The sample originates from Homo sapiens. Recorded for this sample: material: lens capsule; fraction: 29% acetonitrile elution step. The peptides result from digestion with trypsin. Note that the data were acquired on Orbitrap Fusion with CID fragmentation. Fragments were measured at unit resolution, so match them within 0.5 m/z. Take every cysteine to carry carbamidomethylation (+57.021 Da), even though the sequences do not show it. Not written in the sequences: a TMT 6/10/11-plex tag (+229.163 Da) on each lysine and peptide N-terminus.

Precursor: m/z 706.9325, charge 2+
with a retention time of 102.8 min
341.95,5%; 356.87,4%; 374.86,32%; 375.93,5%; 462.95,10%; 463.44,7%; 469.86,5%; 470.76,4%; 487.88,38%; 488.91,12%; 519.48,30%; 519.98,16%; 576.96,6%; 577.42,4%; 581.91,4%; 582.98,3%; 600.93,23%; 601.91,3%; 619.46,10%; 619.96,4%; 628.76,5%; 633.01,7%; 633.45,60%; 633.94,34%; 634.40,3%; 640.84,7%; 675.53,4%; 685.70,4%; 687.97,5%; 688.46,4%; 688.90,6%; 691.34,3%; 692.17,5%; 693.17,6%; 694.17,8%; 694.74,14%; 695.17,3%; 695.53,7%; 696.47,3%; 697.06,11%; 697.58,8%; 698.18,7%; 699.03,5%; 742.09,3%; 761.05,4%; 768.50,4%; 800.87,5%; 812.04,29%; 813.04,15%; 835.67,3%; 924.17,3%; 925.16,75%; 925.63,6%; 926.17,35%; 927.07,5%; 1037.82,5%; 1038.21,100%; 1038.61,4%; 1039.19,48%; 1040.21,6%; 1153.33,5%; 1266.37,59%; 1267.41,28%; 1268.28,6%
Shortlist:
* LENLLLLDLQ | very high, 98%
Monoisotopic mass: 1411.8489 Da; Mass error: +1.1 ppm; Explained intensity: 51%; Protein: Prolargin (PRELP, P51888); Position in protein: 194-203; Protein's organism: Homo sapiens; Cleavage: one end was not made by the enzyme; Order not shown by the fragments: L1-L5
Fragment matches: 374.86 [y3 +DLQ]; 487.88 [y4 +L]; 600.93 [y5 +L]; 812.04 [b5]; 925.16 [b6 +L]; 1038.21 [b7 +L]; 1153.33 [b8 +D]; 1266.37 [b9 +L]; 356.87 [y3-H2O]; 469.86 [y4-H2O]; 697.06 [y6-NH3]; 924.17 [y8-NH3]; 697.58 [parent-H2O 2+]; 375.93 [y3 isotope]; 488.91 [y4 isotope]; 601.91 [y5 isotope]; 813.04 [b5 isotope]; 1267.41 [b9 isotope]